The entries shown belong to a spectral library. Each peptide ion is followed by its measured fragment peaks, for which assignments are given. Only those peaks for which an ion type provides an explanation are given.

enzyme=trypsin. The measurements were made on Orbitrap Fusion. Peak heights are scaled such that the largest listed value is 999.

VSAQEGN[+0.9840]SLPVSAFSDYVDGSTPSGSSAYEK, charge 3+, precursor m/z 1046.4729
925.42 = 999 = y9
1285.55 = 394 = y13
1170.53 = 251 = y12
887.41 = 232 = b9
1026.48 = 230 = y10
869.40 = 179 = b9-H2O
1384.61 = 132 = y14
1083.53 = 122 = b11
1113.51 = 110 = y11
439.22 = 91 = y3
463.22 = 90 = y9 2+
741.34 = 88 = y7
515.24 = 80 = b5
828.37 = 74 = y8
597.29 = 69 = y5
1241.60 = 67 = b13
1065.51 = 65 = b11-H2O
774.33 = 62 = b8
386.20 = 58 = b4
966.45 = 54 = b10-H2O
907.42 = 53 = y9-H2O
756.32 = 52 = b8-H2O
510.26 = 51 = y4
276.15 = 47 = y2
1590.71 = 46 = b16
1152.54 = 46 = b12-H2O
416.18 = 45 = internal SAQE
684.31 = 44 = y6
258.14 = 43 = b3
1267.54 = 42 = y13-H2O
240.13 = 39 = b3-H2O
1547.69 = 38 = y15
350.14 = 35 = internal FSD
1223.58 = 35 = b13-H2O
1388.65 = 33 = b14
366.13 = 31 = internal SDY
687.30 = 31 = b7
Est. probability: 95%